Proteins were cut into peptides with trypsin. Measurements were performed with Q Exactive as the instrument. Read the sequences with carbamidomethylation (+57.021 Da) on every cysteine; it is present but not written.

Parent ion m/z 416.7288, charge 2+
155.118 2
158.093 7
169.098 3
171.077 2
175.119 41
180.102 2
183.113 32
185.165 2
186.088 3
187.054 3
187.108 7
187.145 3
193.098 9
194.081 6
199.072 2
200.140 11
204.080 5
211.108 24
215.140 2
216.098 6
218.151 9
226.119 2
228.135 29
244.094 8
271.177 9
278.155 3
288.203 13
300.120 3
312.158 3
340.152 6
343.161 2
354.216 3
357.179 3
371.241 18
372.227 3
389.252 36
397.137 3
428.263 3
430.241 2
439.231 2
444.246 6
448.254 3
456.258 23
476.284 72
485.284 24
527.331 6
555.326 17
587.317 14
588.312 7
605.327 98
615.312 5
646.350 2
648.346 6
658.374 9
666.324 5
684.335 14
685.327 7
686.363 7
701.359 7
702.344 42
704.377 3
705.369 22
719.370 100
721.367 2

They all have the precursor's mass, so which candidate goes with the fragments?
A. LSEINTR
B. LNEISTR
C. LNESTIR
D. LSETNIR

C = LNESTIR. The counts of b and y ions that match are 2 for A, 6 for B, 8 for C and 3 for D.

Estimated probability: 99%
Annotated peaks: 158.09 = y1-NH3, 175.12 = y1, 187.15 = int. TI-CO, 200.14 = a2, 211.11 = b2-NH3, 215.14 = int. TI, 216.10 = int. NE-CO, 228.14 = b2, 244.09 = int. NE, 271.18 = y2-NH3, 288.20 = y2, 340.15 = b3-NH3, 357.18 = b3, 371.24 = y3-H2O, 372.23 = y3-NH3, 389.25 = y3, 476.28 = y4, 587.32 = y5-H2O, 605.33 = y5, 701.36 = y6-H2O, 702.34 = y6-NH3, 719.37 = y6